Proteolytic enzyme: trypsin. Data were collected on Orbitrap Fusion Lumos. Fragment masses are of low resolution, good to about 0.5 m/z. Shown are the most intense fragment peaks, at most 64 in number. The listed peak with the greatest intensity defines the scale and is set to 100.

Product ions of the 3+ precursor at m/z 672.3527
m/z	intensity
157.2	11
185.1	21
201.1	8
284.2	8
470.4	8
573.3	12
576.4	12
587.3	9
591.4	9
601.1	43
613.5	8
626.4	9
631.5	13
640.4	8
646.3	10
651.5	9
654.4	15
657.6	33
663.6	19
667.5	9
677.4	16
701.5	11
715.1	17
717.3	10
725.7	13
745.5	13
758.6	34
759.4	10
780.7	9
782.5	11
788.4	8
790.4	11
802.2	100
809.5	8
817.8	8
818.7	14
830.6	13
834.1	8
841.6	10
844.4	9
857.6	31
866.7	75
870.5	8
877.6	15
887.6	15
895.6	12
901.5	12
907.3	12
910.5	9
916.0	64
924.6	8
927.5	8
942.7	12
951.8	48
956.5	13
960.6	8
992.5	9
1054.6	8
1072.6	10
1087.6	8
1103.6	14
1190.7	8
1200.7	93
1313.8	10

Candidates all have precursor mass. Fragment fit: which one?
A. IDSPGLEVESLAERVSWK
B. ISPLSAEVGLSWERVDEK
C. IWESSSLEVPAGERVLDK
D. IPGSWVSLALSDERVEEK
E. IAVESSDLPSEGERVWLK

(E)

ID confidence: almost certain, 99%
Fragment annotation: a2 = 157.2, b2 = 185.1, b3 = 284.2, b6 = 587.3, y10++ = 601.1, y11++ = 657.6, y5 = 701.5, y12++ = 715.1, y13++ = 758.6, y14++ = 802.2, y6 = 830.6, y15-H2O++ = 857.6, y15++ = 866.7, y7 = 887.6, y16++ = 916.0, y17-H2O++ = 942.7, y17++ = 951.8, y9 = 1103.6, y10 = 1200.7, y11 = 1313.8